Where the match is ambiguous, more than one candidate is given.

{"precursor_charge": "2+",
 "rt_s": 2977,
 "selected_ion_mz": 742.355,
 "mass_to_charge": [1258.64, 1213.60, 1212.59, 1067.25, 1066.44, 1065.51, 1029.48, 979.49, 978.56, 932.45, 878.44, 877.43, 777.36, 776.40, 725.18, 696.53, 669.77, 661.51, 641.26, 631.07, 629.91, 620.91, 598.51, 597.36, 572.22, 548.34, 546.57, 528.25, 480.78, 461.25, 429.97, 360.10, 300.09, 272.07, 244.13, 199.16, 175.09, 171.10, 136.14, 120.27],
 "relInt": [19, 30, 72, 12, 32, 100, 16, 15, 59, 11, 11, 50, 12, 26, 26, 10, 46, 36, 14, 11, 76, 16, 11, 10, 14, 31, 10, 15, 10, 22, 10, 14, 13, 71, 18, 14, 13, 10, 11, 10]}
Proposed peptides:
1. DGVFSTTDLSTGQR (confidence 0.99)
Chemical formula: C61H98N18O25
Calculated mass: 1482.6951 Da
Cleavages seen: 10 of 13
Neutral mass: 1482.695 Da
What each peak is: 120.27 (imm(F)), 175.09 (y1), 244.13 (a3), 272.07 (b3), 360.10 (y3), 461.25 (y4), 480.78 (y9-H2O^2), 548.34 (y5), 661.51 (y6), 776.40 (y7), 777.36 (y7 M+1), 877.43 (y8), 878.44 (y8 M+1), 978.56 (y9), 979.49 (y9 M+1), 1065.51 (y10), 1066.44 (y10 M+1), 1212.59 (y11), 1213.60 (y11 M+1)

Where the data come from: Peptides were generated by digestion with trypsin. These are HCD spectra acquired on Orbitrap Fusion. MS2 resolution: low (0.5 m/z tolerance).